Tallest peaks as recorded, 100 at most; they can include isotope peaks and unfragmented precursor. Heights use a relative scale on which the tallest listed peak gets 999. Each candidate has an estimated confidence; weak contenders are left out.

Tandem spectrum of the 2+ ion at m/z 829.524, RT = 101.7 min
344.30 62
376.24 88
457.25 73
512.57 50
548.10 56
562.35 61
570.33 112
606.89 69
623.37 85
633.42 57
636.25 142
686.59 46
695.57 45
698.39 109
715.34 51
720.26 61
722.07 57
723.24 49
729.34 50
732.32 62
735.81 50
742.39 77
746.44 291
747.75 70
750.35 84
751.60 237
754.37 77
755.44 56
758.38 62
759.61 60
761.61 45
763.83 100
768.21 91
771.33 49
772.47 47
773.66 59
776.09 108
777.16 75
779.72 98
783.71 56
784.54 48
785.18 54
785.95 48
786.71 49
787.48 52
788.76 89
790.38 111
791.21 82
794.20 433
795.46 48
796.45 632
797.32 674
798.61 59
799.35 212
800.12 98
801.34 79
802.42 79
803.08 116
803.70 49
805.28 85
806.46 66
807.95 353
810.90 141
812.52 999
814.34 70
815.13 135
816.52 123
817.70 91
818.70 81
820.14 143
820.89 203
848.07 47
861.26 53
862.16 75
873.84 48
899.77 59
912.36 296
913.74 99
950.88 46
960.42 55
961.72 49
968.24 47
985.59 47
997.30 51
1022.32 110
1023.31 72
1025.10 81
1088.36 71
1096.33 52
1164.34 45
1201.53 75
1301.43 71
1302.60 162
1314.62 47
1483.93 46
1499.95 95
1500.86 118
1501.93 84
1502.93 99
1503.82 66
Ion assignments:
m/z 797.32: b5
m/z 912.36: b6
m/z 746.44: y4
m/z 570.33: b3
m/z 698.39: b4
m/z 457.25: b2
m/z 344.30: b1
m/z 633.42: y3
m/z 729.34: y4-NH3
m/z 1483.93: b9
Sequence: (tmt)-NLLQVDLTK(tmt)R
Confidence: 99%
Calculated monoisotopic mass: 1657.0292 Da
Matched intensity: 16%
Bond coverage: 8 of 9
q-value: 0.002
Precursor neutral mass: 1657.033 Da

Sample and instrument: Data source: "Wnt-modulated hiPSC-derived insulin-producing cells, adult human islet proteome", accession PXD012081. Sample organism: Homo sapiens. Recorded for this sample: run type: fraction series; material: hiPSC-derived pancreatic endocrine cells and adult pancreatic islets (mixed in TMT pool); extract: basic pH reversed-phase peptide fraction. Proteins were proteolysed with trypsin. Recorded with CID fragmentation (instrument: Orbitrap Fusion). Expect fragment mass errors of up to 0.5 m/z.